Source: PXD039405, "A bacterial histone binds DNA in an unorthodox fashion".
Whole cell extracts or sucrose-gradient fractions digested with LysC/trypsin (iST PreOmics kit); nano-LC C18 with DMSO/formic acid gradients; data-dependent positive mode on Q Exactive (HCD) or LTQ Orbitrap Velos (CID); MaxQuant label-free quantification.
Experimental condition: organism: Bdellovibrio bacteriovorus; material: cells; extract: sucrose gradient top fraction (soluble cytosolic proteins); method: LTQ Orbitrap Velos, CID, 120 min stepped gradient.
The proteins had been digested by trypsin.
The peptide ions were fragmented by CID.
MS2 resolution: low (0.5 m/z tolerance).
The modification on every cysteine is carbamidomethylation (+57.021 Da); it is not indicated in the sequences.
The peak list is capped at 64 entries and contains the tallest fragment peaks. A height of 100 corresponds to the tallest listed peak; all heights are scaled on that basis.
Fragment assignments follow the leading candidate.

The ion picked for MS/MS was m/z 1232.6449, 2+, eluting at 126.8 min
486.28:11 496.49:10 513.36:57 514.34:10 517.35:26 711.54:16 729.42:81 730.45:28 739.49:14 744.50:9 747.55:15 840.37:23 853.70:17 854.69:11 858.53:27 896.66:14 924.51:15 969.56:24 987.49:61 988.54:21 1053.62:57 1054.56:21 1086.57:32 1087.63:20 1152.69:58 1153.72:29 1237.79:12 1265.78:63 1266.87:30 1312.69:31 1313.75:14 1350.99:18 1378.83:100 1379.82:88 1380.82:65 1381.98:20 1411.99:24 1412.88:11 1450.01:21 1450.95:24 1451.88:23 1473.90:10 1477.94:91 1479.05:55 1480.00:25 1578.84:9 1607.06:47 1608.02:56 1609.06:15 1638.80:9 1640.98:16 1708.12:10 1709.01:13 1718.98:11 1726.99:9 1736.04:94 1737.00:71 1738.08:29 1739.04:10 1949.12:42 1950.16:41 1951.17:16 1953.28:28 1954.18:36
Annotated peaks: 513.36 -> b4 | 514.34 -> b4 M+1 | 517.35 -> y5 | 711.54 -> a6 | 729.42 -> y7 | 730.45 -> y7 M+1 | 739.49 -> b6 | 840.37 -> y8-H2O | 858.53 -> y8 | 896.66 -> a8 | 924.51 -> b8 | 969.56 -> y9-H2O | 987.49 -> y9 | 988.54 -> y9 M+1 | 1053.62 -> b9 | 1054.56 -> b9 M+1 | 1086.57 -> y10 | 1087.63 -> y10 M+1 | 1152.69 -> b10 | 1153.72 -> b10 M+1 | 1237.79 -> a11 | 1265.78 -> b11 | 1266.87 -> b11 M+1 | 1312.69 -> y12 | 1313.75 -> y12 M+1 | 1378.83 -> b12 | 1379.82 -> b12 M+1 | 1477.94 -> b13 | 1479.05 -> b13 M+1 | 1607.06 -> b14 | 1608.02 -> b14 M+1 | 1718.98 -> b15-NH3 | 1736.04 -> b15 | 1737.00 -> b15 M+1
Best candidate: RLQDLLNAEVILVEEPDSDAPK (confidence 99%)
Modifications: none
Chemical formula: C107H178N28O38
Monoisotopic mass: 2463.2857 Da
Precursor mass error: -4.2 ppm
Matched intensity: 70%
Bonds covered: 11 of 21
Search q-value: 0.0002
Protein: Phosphoglycerate kinase (pgk, P62410)
Organism: Bdellovibrio bacteriovorus
Order not shown by the fragments: R1-D4, N7-A8, P16-D17, S18-K22